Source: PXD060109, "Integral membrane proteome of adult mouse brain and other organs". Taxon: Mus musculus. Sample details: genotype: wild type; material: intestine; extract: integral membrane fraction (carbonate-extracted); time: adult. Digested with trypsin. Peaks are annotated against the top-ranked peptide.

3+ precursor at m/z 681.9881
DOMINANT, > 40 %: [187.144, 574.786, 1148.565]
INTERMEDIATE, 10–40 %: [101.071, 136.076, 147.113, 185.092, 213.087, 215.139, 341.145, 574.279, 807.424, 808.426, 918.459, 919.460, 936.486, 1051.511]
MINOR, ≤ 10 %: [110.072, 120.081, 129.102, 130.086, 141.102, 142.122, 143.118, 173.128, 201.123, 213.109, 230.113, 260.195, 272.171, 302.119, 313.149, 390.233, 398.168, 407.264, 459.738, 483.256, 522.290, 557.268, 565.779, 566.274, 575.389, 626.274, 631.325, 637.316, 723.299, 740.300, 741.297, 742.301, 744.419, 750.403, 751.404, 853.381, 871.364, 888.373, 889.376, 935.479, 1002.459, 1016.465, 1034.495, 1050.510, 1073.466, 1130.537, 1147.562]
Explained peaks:
y1	147.113
y4	390.233
y8	808.426
b6	740.300
b7	853.381
b9	1073.466
y1-H2O	129.102
y1-NH3	130.086
y2-NH3	201.123
y8-CH4SO	744.419
Q immonium	101.071
H immonium	110.072
Y immonium	136.076
Interpretation: [Gln->pyro-Glu]-QYDVHNLYGYSM[Oxidation]AIATAK
Confidence: 0.90
Close rivals: none in contention
Monoisotopic mass: 2042.9408 Da
Mass error: +0.8 ppm
Matched intensity: 16%
Neutral mass: 2042.942 Da
Order taken from the database: Q1-N6, Y8-G9, S11-I14, A15-A17
Likely interfering peptide: TLPDQGLDDFLK [z=2] - b2 215.139, y2 260.195, y3 407.264, y4 522.290, y5 637.316, y6 750.403, y7 807.424, y8 935.479, y9 1050.510, y10 1147.562